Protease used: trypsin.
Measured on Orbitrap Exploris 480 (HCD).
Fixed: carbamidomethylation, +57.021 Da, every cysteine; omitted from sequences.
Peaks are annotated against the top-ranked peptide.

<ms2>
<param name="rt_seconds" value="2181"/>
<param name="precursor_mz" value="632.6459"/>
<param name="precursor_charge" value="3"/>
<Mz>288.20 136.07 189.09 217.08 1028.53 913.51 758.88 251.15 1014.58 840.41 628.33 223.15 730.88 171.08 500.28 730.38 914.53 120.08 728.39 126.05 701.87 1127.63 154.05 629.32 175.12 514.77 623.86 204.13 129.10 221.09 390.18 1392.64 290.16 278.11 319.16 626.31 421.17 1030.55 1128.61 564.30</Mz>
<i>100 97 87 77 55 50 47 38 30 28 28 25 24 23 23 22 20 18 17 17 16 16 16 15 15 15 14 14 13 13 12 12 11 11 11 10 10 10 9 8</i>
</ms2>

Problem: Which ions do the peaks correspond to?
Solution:
m/z 175.12: y1+ +R
m/z 288.20: y2+ +I
m/z 500.28: y4+ +PD
m/z 629.32: y5+ +E
m/z 728.39: y6+ +V
m/z 913.51: y8+ +GK
m/z 1028.53: y9+ +N(+0.98)
m/z 514.77: y9++
m/z 564.30: y10++ +V
m/z 628.33: y12++ +GA
m/z 701.87: y13++ +F
m/z 730.38: y14++ +G
m/z 758.88: y15++ +G
m/z 840.41: y16++ +Y
m/z 217.08: b2+ +SE
m/z 189.09: a2+
m/z 221.09: int YG
m/z 278.11: int YGG
m/z 120.08: Imm-F
m/z 136.07: Imm-Y
m/z 730.88: y14++ M+1

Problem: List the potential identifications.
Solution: SEYGGFGAVN(+0.98)GKVEPDIR (probable, 90%)

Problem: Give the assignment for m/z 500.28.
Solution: The signal at m/z 500.28 is annotated y4+: the last 4 residues (PDIR), charge 1+.

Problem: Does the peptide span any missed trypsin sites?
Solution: Yes: after K12 (1 in all).

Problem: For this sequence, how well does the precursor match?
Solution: Calculation gives m/z 632.6426, hence an error of +5.1 ppm.

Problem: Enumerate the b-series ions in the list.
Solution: b2.